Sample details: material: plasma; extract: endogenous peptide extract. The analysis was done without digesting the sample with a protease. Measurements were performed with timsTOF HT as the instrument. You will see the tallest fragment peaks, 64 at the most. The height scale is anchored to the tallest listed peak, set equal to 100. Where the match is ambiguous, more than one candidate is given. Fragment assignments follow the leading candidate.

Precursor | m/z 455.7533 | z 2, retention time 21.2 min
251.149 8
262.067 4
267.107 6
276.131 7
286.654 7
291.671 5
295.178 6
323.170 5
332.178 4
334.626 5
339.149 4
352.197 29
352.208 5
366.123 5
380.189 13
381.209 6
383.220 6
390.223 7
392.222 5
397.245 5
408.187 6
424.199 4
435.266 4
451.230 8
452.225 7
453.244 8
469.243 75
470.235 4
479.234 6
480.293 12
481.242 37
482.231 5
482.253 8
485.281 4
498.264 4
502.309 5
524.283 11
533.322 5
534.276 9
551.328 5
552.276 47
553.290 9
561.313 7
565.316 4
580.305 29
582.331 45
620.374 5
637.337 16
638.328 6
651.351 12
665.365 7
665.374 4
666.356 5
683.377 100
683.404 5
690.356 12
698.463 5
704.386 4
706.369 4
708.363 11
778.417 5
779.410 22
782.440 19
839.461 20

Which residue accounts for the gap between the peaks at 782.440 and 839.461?
Peak-to-peak difference 57.021; matches glycine (G), residue mass 57.021.

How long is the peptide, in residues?
It contains 9 residues.

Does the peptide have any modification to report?
Nope.

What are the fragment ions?
| m/z | ion |
|---|---|
| 251.149 | internal-LH |
| 291.671 | y5(2+) |
| 332.178 | y3 |
| 352.197 | internal-TLH |
| 451.230 | y4-18 |
| 469.243 | y4 |
| 481.242 | internal-TLHE |
| 561.313 | b6-18 |
| 582.331 | y5 |
| 665.365 | y6-18 |
| 683.377 | y6 |
| 690.356 | b7-18 |
| 708.363 | b7 |
| 779.410 | b8 |
| 782.440 | y7 |
| 839.461 | y8 |

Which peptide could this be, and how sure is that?
AGVTLHEAL
Reliability: very high

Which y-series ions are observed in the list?
y3, y4, y5, y6, y7 and y8.